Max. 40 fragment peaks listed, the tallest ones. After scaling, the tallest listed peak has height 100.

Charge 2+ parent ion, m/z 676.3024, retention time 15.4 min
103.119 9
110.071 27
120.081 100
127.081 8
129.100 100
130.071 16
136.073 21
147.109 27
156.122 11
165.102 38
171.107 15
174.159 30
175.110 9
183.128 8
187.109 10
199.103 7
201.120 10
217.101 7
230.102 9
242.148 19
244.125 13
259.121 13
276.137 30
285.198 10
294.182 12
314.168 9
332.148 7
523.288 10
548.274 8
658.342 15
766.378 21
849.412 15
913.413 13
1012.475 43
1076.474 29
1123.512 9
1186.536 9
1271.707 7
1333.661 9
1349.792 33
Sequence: FQYM(ox)NETQFK
Probability correct: 99%
Modifications: oxidation on M4
Calculated monoisotopic mass: 1350.5914 Da
Intensity explained: 38%
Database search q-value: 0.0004
Stretches of unproven order: F1-Q2, N5-E6, T7-Q8, F9-K10
Peak assignments: [(120.081, "immonium F"), (136.073, "immonium Y"), (276.137, "b2"), (294.182, "y2"), (523.288, "y4"), (766.378, "y6"), (849.412, "y7-CH4SO"), (913.413, "y7"), (1012.475, "y8-CH4SO"), (1076.474, "y8"), (1186.536, "y9-H2O")]

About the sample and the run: The proteins underwent trypsin digestion.